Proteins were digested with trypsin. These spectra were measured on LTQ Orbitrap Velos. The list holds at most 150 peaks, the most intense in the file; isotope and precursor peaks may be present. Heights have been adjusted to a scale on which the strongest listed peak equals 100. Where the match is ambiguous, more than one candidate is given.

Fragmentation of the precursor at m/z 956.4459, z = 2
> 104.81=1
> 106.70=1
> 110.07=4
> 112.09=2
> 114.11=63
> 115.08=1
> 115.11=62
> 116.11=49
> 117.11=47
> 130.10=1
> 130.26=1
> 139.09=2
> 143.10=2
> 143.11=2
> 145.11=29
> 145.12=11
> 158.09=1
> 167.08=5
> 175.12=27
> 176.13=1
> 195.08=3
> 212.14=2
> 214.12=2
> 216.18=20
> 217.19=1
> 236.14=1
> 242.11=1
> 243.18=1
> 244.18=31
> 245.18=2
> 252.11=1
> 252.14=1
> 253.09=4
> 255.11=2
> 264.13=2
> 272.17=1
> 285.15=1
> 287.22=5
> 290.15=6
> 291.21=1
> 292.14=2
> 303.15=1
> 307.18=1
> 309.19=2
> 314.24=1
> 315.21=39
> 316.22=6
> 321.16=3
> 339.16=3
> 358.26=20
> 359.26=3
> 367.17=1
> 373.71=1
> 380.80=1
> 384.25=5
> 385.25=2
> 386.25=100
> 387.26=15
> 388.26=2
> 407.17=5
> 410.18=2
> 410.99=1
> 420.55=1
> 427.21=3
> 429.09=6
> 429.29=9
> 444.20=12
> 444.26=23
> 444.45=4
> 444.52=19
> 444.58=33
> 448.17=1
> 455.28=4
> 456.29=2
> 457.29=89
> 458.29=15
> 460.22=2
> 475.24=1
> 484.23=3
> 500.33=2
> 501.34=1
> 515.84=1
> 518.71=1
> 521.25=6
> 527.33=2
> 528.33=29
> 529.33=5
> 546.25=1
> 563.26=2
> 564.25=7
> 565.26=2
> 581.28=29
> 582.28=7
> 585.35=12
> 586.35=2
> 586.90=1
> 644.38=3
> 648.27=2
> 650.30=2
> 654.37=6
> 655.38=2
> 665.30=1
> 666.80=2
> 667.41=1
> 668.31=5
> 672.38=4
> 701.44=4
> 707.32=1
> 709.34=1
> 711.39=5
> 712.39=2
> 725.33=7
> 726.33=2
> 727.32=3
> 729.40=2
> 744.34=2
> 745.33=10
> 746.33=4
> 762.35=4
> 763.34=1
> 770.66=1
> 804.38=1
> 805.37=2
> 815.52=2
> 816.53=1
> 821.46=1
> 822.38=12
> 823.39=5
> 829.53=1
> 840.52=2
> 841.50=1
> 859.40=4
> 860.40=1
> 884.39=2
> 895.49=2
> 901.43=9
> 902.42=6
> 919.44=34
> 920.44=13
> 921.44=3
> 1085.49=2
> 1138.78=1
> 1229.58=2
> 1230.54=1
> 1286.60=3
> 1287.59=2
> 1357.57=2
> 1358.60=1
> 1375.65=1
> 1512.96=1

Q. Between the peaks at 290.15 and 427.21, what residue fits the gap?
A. The difference is 137.06, which corresponds to histidine (H), residue mass 137.06.

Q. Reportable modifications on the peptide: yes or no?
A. Yes, the peptide is modified: an iTRAQ 4-plex tag on the N-terminus and phosphorylation on S10.

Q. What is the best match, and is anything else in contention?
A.
1. (itraq4)-VAAAAGSGPS(ph)PPGSPGHDR: 0.99

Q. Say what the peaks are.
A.
110.07,immonium H
112.09,immonium R-NH3
114.11,reporter ion
115.11,reporter ion
116.11,reporter ion
117.11,reporter ion
145.11,cleaved tag
158.09,y1-NH3
175.12,y1
176.13,y1 M+1
214.12,internal-AAA
216.18,a1
217.19,a1 M+1
242.11,internal-SGP
244.18,b1
245.18,b1 M+1
252.14,internal-PPG
253.09,internal-HD
285.15,internal-AAAA
287.22,a2
290.15,y2
292.14,internal-PGH
315.21,b2
316.22,b2 M+1
339.16,internal-PPGS
358.26,a3
359.26,a3 M+1
386.25,b3
387.26,b3 M+1
388.26,b3 M+2
407.17,internal-PGHD
410.18,y3-NH3
427.21,y3
429.29,a4
457.29,b4
458.29,b4 M+1
460.22,y9 2+
484.23,y4
500.33,a5
501.34,a5 M+1
528.33,b5
529.33,b5 M+1
563.26,y5-H2O
564.25,y5-NH3
565.26,y5-NH3 M+1
581.28,y5
582.28,y5 M+1
585.35,b6
586.35,b6 M+1
644.38,a7
650.30,y6-H2O
654.37,b7-H2O
655.38,b7-H2O M+1
668.31,y6
672.38,b7
707.32,y7-H2O
711.39,b8-H2O
712.39,b8-H2O M+1
725.33,y7
726.33,y7 M+1
729.40,b8
804.38,y8-H2O
805.37,y8-NH3
822.38,y8
823.39,y8 M+1
901.43,y9-H2O
902.42,y9-NH3
919.44,y9
920.44,y9 M+1
921.44,y9 M+2

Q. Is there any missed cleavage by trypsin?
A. The peptide contains none.

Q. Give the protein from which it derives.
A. Phosphatidylinositol 4-kinase type 2-alpha (PI4K2A, Q9BTU6), residues 38 to 56.

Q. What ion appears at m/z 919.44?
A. m/z 919.44, ion y9, the last 9 residues (PPGSPGHDR), charge 1+.